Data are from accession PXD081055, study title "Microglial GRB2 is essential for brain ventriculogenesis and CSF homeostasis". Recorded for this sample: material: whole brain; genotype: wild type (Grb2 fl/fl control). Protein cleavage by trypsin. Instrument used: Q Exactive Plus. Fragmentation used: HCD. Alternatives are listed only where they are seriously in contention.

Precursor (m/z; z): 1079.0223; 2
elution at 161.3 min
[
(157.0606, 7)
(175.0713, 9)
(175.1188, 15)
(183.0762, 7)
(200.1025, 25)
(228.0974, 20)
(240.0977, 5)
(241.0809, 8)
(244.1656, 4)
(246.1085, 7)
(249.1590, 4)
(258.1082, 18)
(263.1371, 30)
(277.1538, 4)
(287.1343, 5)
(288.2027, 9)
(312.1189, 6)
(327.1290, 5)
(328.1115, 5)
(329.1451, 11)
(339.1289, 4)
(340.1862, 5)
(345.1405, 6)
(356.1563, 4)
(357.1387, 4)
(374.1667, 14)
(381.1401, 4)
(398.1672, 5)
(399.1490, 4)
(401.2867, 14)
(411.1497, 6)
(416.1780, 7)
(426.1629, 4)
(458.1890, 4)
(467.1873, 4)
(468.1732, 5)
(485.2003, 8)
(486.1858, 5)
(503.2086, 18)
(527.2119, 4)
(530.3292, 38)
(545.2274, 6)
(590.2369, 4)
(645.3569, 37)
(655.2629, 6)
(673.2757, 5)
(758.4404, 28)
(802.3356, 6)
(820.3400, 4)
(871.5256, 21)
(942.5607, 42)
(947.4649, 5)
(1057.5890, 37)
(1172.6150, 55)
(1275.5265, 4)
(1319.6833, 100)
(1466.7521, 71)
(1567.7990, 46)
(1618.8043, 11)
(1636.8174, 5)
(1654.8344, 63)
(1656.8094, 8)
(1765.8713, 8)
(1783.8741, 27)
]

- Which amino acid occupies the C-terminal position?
  Arginine, written R.

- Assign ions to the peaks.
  {"y1 +R": 175.1188, "y2 +L": 288.2027, "y3 +L": 401.2867, "y4 +E": 530.3292, "y5 +D": 645.3569, "y6 +I": 758.4404, "y7 +L": 871.5256, "y8 +A": 942.5607, "y9 +D": 1057.5890, "y10 +D": 1172.6150, "y11 +F": 1319.6833, "y12 +F": 1466.7521, "y13 +T": 1567.7990, "y14 +S": 1654.8344, "y15 +E": 1783.8741, "b2 +SS": 175.0713, "b3 +A": 246.1085, "b4 +Q": 374.1667, "b5 +E": 503.2086, "b6 +S": 590.2369, "y14-H2O": 1636.8174, "y15-H2O": 1765.8713, "y16-H2O 2+": 947.4649, "b2-H2O": 157.0606, "b3-H2O": 228.0974, "b4-H2O": 356.1563, "b4-NH3": 357.1387, "b5-H2O": 485.2003, "b5-NH3": 486.1858, "b7-H2O": 673.2757, "b8-H2O": 820.3400, "int. AQ": 200.1025, "int. QE-H2O": 240.0977, "int. QE": 258.1082, "int. SAQ": 287.1343, "int. QES-H2O": 327.1290, "int. AQE": 329.1451, "int. QES": 345.1405, "int. SAQE": 416.1780}

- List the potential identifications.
  SSAQESTFFDDALIDELLR [99%]